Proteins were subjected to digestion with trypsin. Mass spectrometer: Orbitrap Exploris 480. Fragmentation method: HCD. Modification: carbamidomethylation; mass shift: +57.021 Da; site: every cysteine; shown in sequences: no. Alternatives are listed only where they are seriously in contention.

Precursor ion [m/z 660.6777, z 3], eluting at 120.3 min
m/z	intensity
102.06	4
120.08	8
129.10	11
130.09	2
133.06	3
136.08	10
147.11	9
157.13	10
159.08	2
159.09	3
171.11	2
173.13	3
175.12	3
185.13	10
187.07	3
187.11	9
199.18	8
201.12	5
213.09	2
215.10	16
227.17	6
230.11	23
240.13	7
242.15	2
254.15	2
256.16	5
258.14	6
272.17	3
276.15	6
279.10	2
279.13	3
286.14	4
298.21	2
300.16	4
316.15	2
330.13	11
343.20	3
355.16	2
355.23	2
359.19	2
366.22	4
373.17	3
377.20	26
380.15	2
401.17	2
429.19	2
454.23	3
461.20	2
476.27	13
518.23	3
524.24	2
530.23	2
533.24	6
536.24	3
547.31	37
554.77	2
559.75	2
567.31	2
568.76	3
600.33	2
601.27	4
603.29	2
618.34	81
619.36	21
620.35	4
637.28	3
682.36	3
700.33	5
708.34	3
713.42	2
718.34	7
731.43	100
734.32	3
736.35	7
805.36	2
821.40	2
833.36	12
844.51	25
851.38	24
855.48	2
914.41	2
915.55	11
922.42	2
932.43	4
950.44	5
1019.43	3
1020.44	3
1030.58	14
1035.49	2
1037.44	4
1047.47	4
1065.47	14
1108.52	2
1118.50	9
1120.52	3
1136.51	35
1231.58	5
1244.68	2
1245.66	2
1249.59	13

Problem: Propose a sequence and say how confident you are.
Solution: EKDYTVDVDAILAAVTEK - 99%

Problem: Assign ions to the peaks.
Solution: 102.06 a1; 129.10 y1-H2O; 130.09 y1-NH3; 136.08 Y immonium; 147.11 y1; 157.13 AI-CO internal; 159.08 DA-CO internal; 171.11 AV internal; 173.13 TV-CO internal; 185.13 AI internal; 187.07 DA internal; 187.11 VD-CO internal; 199.18 IL-CO internal; 201.12 TV internal; 215.10 VD internal; 227.17 IL internal; 240.13 b2-H2O; 242.15 AAV internal; 256.16 LAA internal; 258.14 b2; 276.15 y2; 286.14 VDA internal; 298.21 AIL internal; 300.16 DAI internal; 316.15 TVD internal; 330.13 DVD internal; 343.20 AAVT internal; 355.16 b3-H2O; 355.23 LAAV internal; 359.19 y3-H2O; 366.22 y7²⁺; 373.17 b3; 377.20 y3; 380.15 DYT internal; 401.17 DVDA internal; 429.19 VDVD internal; 476.27 y4; 518.23 b4-H2O; 524.24 b9-H2O²⁺; 533.24 b9²⁺; 536.24 b4; 547.31 y5; 559.75 b10-H2O²⁺; 568.76 b10²⁺; 600.33 y6-H2O; 618.34 y6; 637.28 b5; 713.42 y7-H2O; 718.34 b6-H2O; 731.43 y7; 736.35 b6; 833.36 b7-H2O; 844.51 y8; 851.38 b7; 915.55 y9; 932.43 b8-H2O; 950.44 b8; 1030.58 y10; 1047.47 b9-H2O; 1065.47 b9; 1108.52 a10; 1118.50 b10-H2O; 1136.51 b10; 1231.58 b11-H2O; 1244.68 y12; 1249.59 b11

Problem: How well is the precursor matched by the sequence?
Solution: Compared with the calculated m/z (660.6772), the error amounts to +0.7 ppm.